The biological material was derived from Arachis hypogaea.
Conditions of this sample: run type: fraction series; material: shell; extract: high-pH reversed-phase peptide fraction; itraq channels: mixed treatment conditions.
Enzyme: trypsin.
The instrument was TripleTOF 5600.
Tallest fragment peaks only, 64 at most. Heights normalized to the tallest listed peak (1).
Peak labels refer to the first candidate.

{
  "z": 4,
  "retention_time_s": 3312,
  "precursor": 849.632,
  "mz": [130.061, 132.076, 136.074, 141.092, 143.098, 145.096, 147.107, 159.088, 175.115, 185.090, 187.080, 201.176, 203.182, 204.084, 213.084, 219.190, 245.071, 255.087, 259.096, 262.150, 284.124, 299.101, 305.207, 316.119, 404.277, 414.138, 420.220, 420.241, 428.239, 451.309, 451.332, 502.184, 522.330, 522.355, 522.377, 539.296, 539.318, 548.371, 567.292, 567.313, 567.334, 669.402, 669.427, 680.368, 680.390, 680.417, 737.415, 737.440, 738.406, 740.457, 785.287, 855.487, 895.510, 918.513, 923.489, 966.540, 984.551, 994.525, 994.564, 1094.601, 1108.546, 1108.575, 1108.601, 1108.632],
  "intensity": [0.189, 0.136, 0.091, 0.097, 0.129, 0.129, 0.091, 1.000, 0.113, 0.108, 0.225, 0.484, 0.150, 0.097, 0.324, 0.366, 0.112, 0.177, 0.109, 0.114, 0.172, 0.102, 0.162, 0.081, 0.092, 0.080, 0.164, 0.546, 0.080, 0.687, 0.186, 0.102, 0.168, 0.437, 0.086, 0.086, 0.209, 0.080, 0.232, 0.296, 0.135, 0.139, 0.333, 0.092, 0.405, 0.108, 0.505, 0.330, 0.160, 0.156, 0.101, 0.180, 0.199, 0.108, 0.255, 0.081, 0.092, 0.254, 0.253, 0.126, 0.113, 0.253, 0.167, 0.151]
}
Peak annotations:
| m/z | ion |
|---|---|
| 522.355 | y2 |
| 669.427 | y3 |
| 740.457 | y4 |
| 855.487 | y5 |
| 428.239 | y5++ |
| 420.241 | b1 |
| 567.313 | b2 |
| 680.390 | b3 |
| 737.415 | b4 |
| 923.489 | b5 |
| 994.525 | b6 |
| 1108.575 | b7 |
| 539.318 | a2 |
| 966.540 | a6 |
| 284.124 | internal PDA |
Suggested sequence: (itraq8)-DFIGWANPDAADDSMWEDAEDAFAK(itraq8)
Chance of being right: 90%
Modifications: an iTRAQ 8-plex tag on the N-terminus and an iTRAQ 8-plex tag on K25
Matched intensity: 32%
Precursor neutral mass: 3394.499 Da
Order not shown by the fragments: P8-E20, A24-K25